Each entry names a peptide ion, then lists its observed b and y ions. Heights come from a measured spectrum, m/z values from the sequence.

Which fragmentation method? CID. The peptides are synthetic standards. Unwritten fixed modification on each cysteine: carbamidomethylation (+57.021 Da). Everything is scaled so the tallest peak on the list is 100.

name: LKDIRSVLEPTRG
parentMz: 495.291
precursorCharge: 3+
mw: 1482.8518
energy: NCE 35
peakList:
- mz: 215.6241
  y: 4.4
  label: "y4^2"
- mz: 242.1863
  y: 6.7
  label: "b2"
- mz: 333.1881
  y: 1.1
  label: "y3"
- mz: 357.2133
  y: 7.8
  label: "b3"
- mz: 386.2216
  y: 2.2
  label: "y7^2"
- mz: 406.7531
  y: 10.0
  label: "b7^2"
- mz: 429.7376
  y: 3.3
  label: "y8^2"
- mz: 430.2408
  y: 32.2
  label: "y4"
- mz: 463.2951
  y: 8.9
  label: "b8^2"
- mz: 507.7882
  y: 2.2
  label: "y9^2"
- mz: 527.8164
  y: 12.2
  label: "b9^2"
- mz: 559.2834
  y: 10.0
  label: "y5"
- mz: 564.3302
  y: 34.4
  label: "y10^2"
- mz: 621.8437
  y: 100.0
  label: "y11^2"
- mz: 626.3984
  y: 2.2
  label: "b5"
- mz: 672.3675
  y: 10.0
  label: "y6"
- mz: 685.8912
  y: 25.6
  label: "y12^2"
- mz: 812.4988
  y: 3.3
  label: "b7"
- mz: 858.4680
  y: 2.2
  label: "y8"
- mz: 1054.6255
  y: 1.1
  label: "b9"

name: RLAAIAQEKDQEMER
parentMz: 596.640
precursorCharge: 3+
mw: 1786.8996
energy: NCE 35
peakList:
- mz: 175.1190
  y: 3.0
  label: "y1"
- mz: 270.1924
  y: 2.0
  label: "b2"
- mz: 298.6976
  y: 3.0
  label: "b6^2"
- mz: 304.1616
  y: 4.0
  label: "y2"
- mz: 341.2296
  y: 3.0
  label: "b3"
- mz: 404.1687
  y: 2.0
  label: "y6^2"
- mz: 412.2667
  y: 15.0
  label: "b4"
- mz: 427.2481
  y: 3.0
  label: "b8^2"
- mz: 435.2020
  y: 20.0
  label: "y3"
- mz: 468.2162
  y: 32.0
  label: "y7^2"
- mz: 491.2956
  y: 2.0
  label: "b9^2"
- mz: 525.3508
  y: 60.0
  label: "b5"
- mz: 532.7375
  y: 5.0
  label: "y8^2"
- mz: 548.8091
  y: 50.0
  label: "b10^2"
- mz: 564.2446
  y: 23.0
  label: "y4"
- mz: 612.8384
  y: 8.0
  label: "b11^2"
- mz: 632.2853
  y: 8.0
  label: "y10^2"
- mz: 677.3597
  y: 9.0
  label: "b12^2"
- mz: 688.8274
  y: 3.0
  label: "y11^2"
- mz: 692.3032
  y: 40.0
  label: "y5"
- mz: 724.4464
  y: 42.0
  label: "b7"
- mz: 742.8799
  y: 2.0
  label: "b13^2"
- mz: 759.8645
  y: 4.0
  label: "y13^2"
- mz: 807.3301
  y: 100.0
  label: "y6"
- mz: 816.4065
  y: 14.0
  label: "y14^2"
- mz: 853.4890
  y: 51.0
  label: "b8"
- mz: 935.4251
  y: 24.0
  label: "y7"
- mz: 981.5840
  y: 4.0
  label: "b9"
- mz: 1064.4677
  y: 14.0
  label: "y8"
- mz: 1096.6110
  y: 1.0
  label: "b10"
- mz: 1192.5262
  y: 2.0
  label: "y9"

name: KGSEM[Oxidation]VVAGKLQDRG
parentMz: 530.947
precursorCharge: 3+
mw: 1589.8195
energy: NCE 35
peakList:
- mz: 186.1237
  y: 3.8
  label: "b2"
- mz: 232.1404
  y: 9.4
  label: "y2"
- mz: 294.6586
  y: 7.6
  label: "y5^2"
- mz: 347.1674
  y: 5.7
  label: "y3"
- mz: 358.7061
  y: 3.8
  label: "y6^2"
- mz: 374.1889
  y: 3.8
  label: "b7^2"
- mz: 387.2169
  y: 9.4
  label: "y7^2"
- mz: 422.7354
  y: 11.3
  label: "y8^2"
- mz: 438.2182
  y: 3.8
  label: "b9^2"
- mz: 472.2696
  y: 13.2
  label: "y9^2"
- mz: 475.2259
  y: 26.4
  label: "y4"
- mz: 502.2657
  y: 7.6
  label: "b10^2"
- mz: 521.8038
  y: 24.5
  label: "y10^2"
- mz: 549.2337
  y: 5.7
  label: "b5"
- mz: 558.8077
  y: 7.6
  label: "b11^2"
- mz: 588.3100
  y: 37.7
  label: "y5"
- mz: 595.3215
  y: 7.6
  label: "y11^2"
- mz: 622.8370
  y: 1.9
  label: "b12^2"
- mz: 648.3021
  y: 15.1
  label: "b6"
- mz: 659.8428
  y: 5.7
  label: "y12^2"
- mz: 680.3505
  y: 17.0
  label: "b13^2"
- mz: 703.3588
  y: 18.9
  label: "y13^2"
- mz: 716.4050
  y: 5.7
  label: "y6"
- mz: 731.8696
  y: 100.0
  label: "y14^2"
- mz: 747.3705
  y: 11.3
  label: "b7"
- mz: 773.4265
  y: 13.2
  label: "y7"
- mz: 818.4077
  y: 7.6
  label: "b8"
- mz: 844.4636
  y: 15.1
  label: "y8"
- mz: 875.4291
  y: 5.7
  label: "b9"
- mz: 1003.5241
  y: 3.8
  label: "b10"

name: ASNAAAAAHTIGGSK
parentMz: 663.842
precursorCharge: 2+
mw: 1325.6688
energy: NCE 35
peakList:
- mz: 234.1448
  y: 2.0
  label: "y2"
- mz: 273.1194
  y: 8.0
  label: "b3"
- mz: 291.1663
  y: 3.0
  label: "y3"
- mz: 344.1565
  y: 14.0
  label: "b4"
- mz: 348.1878
  y: 17.0
  label: "y4"
- mz: 415.1936
  y: 20.0
  label: "b5"
- mz: 433.7094
  y: 3.0
  label: "b10^2"
- mz: 456.7485
  y: 6.0
  label: "y10^2"
- mz: 461.2718
  y: 11.0
  label: "y5"
- mz: 486.2307
  y: 12.0
  label: "b6"
- mz: 492.2671
  y: 11.0
  label: "y11^2"
- mz: 527.7856
  y: 12.0
  label: "y12^2"
- mz: 547.2729
  y: 2.0
  label: "b13^2"
- mz: 557.2678
  y: 8.0
  label: "b7"
- mz: 562.3195
  y: 27.0
  label: "y6"
- mz: 584.8071
  y: 38.0
  label: "y13^2"
- mz: 590.7889
  y: 4.0
  label: "b14^2"
- mz: 628.3049
  y: 27.0
  label: "b8"
- mz: 699.3784
  y: 58.0
  label: "y7"
- mz: 765.3638
  y: 18.0
  label: "b9"
- mz: 770.4155
  y: 76.0
  label: "y8"
- mz: 841.4526
  y: 90.0
  label: "y9"
- mz: 866.4115
  y: 11.0
  label: "b10"
- mz: 912.4897
  y: 100.0
  label: "y10"
- mz: 979.4955
  y: 15.0
  label: "b11"
- mz: 983.5269
  y: 70.0
  label: "y11"
- mz: 1036.5171
  y: 9.0
  label: "b12"
- mz: 1054.5640
  y: 12.0
  label: "y12"
- mz: 1093.5385
  y: 4.0
  label: "b13"
- mz: 1168.6069
  y: 2.0
  label: "y13"
- mz: 1180.5706
  y: 6.0
  label: "b14"